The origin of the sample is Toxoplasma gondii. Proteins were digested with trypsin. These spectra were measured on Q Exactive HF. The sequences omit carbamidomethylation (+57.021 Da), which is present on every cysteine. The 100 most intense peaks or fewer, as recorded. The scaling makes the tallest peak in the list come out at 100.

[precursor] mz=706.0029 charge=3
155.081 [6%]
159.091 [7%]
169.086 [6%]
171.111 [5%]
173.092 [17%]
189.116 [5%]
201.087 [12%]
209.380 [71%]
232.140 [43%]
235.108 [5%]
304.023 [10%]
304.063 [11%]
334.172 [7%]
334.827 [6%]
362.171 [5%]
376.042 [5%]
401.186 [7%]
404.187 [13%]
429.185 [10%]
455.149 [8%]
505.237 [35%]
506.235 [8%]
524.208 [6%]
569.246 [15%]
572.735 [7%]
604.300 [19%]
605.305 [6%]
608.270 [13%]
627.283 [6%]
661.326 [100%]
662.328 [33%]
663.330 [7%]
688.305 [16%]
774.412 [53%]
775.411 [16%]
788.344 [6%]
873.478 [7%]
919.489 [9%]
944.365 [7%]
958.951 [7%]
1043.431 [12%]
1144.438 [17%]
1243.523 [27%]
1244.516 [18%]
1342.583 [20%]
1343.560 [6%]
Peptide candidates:
1) AEGGFDIHSDDVVLGVTGDGR [90%]
Mods: none | Monoisotopic mass: 2114.9869 Da | Mass error: -0.0 ppm | Intensity explained: 63% | Protein: RNA recognition motif-containing protein (TGME49_236540, S8EZK4) | Protein positions: 186-206 | Observed mass: 2114.987 Da | Stretches of unproven order: A1-E2, G3-D11, G18-D19, G20-R21
Matched peaks: 661.326 y_7, 774.412 y_8, 232.140 y_2, 505.237 y_5, 662.328 y_7 13C, 1243.523 b_12, 1342.583 b_13, 604.300 y_6, 1244.516 b_12 13C, 173.092 a_2, 1144.438 b_11, 775.411 y_8 13C, 404.187 y_4, 201.087 b_2, 455.149 HSDD internal, 572.735 b_11++, 873.478 y_9, 663.330 y_7 13C2, 605.305 y_6 13C, 171.111 LG internal